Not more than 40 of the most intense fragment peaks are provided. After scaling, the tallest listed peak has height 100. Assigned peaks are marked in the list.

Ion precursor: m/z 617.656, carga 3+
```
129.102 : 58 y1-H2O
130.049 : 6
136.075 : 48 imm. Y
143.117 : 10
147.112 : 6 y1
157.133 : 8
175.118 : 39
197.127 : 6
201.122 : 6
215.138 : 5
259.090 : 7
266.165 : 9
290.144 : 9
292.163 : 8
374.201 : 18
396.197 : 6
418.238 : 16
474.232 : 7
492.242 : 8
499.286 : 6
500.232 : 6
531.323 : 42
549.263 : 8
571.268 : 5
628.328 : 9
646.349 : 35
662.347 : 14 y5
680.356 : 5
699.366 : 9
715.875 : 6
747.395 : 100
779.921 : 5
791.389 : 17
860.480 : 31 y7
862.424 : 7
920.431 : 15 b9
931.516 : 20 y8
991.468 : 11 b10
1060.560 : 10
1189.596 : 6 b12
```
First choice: KPGM[Oxidation]NAAYAAVVEISWK
Match confidence: less likely
Alternatives: KP[Oxidation]GMNAAYAAVVEISWK, less likely
Precursor neutral mass: 1849.946 Da

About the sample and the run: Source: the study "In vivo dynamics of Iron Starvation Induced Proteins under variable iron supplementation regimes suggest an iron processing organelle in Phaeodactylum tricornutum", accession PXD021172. The sample is from Phaeodactylum tricornutum. Sample conditions: material: cells. Protein cleavage by trypsin. Mass spectrometer: Q Exactive Plus.